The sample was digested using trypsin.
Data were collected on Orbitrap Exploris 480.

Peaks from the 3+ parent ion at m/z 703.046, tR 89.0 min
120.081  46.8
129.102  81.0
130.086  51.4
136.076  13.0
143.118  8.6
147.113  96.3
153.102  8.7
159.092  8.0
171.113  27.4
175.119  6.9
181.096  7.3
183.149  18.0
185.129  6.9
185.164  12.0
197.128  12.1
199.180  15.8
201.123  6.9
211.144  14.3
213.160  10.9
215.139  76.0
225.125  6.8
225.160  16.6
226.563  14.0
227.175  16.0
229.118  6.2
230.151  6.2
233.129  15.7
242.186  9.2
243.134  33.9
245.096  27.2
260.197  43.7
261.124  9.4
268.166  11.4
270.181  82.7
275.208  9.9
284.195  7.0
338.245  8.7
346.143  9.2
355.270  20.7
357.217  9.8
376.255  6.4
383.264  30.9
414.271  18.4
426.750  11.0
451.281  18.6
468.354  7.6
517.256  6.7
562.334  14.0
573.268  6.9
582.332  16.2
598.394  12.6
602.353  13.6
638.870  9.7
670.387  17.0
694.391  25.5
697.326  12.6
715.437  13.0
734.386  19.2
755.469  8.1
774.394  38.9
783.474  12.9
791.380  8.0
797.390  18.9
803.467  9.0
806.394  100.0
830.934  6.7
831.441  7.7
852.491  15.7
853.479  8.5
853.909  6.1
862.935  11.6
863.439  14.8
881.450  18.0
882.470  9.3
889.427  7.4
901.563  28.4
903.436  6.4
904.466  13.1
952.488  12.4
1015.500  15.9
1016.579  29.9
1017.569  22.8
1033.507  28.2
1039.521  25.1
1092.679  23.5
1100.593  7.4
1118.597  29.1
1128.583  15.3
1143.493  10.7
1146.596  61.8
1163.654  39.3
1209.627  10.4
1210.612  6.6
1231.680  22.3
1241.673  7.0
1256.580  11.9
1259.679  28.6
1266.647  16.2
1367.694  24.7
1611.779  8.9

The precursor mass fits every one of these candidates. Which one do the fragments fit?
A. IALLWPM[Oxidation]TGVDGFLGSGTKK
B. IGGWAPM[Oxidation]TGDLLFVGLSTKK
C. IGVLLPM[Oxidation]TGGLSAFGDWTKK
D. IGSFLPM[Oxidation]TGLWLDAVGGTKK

C, i.e. IGVLLPM[Oxidation]TGGLSAFGDWTKK. b and y ions that find a matching peak: 5 for A, 4 for B, 17 for C and 5 for D.

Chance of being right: 99%
Peaks accounted for:
  806.394 y15²⁺
  147.113 y1
  270.181 b3
  129.102 y1-H2O
  130.086 y1-NH3
  120.081 F immonium
  774.394 y15-CH4SO²⁺
  383.264 b4
  171.113 b2
  1039.521 y9
  1367.694 y13
  355.270 a4
  734.386 y6
  797.390 y15-H2O²⁺
  881.450 y7
  1266.647 y12
  863.439 y7-H2O
  562.334 y4
  952.488 y8
  862.935 y16²⁺
  1209.627 y11
  275.208 y2
  242.186 a3
  346.143 int. PM[Oxidation]T
  1611.779 y15
  153.102 b2-H2O
  143.118 a2
  159.092 W immonium
  831.441 y16-CH4SO²⁺ isotope
  573.268 int. PM[Oxidation]TGGL
  830.934 y16-CH4SO²⁺
  376.255 y3
Probable second peptide in the scan: ATIAIATNM[Oxidation]IPIVIGAQPGLK (3+, m/z 703.41): y2 260.197, y4 414.271, y7 670.387, y8 783.474, y11 1092.679